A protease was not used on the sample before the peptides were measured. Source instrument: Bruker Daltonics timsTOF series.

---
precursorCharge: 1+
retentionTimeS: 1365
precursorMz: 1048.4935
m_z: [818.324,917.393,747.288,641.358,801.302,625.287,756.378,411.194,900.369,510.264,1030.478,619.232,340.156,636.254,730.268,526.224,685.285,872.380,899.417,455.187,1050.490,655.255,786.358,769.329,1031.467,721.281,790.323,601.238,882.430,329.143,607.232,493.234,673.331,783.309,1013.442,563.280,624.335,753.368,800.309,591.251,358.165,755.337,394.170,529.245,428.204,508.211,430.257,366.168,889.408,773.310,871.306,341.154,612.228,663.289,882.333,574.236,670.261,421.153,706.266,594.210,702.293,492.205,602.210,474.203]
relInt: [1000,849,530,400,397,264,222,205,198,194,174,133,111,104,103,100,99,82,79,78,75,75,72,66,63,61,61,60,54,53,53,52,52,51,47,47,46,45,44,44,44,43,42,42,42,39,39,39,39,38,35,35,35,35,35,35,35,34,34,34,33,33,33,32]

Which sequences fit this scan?
YEDPNQAVL
Posterior probability: 99%

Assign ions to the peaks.
340.156 PNQ internal
341.154 PNQ internal isotope
411.194 PNQA internal
430.257 y4
455.187 DPNQ internal
510.264 PNQAV internal
602.210 b5-NH3
619.232 b5
624.335 y6-NH3
641.358 y6
730.268 b6-NH3
747.288 b6
756.378 y7
790.323 a7
800.309 b7-H2O
801.302 b7-NH3
818.324 b7
889.408 a8
900.369 b8-NH3
917.393 b8
1030.478 prec-H2O
1031.467 prec-NH3

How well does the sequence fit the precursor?
Calc. m/z 1048.4946, error -1.0 ppm.

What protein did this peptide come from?
Ephrin type-A receptor 2 (EPHA2, P29317), residues 594 to 602.

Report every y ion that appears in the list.
y4, y6 and y7.